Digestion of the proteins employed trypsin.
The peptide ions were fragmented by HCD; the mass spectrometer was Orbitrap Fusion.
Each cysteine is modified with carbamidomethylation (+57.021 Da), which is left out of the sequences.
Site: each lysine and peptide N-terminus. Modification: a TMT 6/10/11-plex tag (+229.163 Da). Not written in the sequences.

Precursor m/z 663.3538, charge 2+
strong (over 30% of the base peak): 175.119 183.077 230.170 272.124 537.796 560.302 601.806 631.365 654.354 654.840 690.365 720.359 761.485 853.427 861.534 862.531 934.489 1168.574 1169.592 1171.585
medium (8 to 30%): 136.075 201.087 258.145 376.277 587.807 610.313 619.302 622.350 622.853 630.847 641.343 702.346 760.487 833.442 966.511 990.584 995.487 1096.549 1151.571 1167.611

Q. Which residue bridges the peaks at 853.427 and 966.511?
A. Observed difference: 113.084. Matching residue: leucine or isoleucine (L/I). Residue mass: 113.084.

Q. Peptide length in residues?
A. A total of 10 residues.

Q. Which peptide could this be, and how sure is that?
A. TSTGNYIANR
Match confidence: 0.99

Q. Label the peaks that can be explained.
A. 136.075 [imm. Y]; 175.119 [y1]; 230.170 [intact tag]; 654.354 [p-H2O²⁺]; 654.840 [p-NH3²⁺]; 690.365 [b5]; 853.427 [b6]; 966.511 [b7]; 995.487 [y9]

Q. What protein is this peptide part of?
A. Proteasome subunit beta (CHLRE_06g279000v5, A0A2K3DPH8), residues 45 to 54.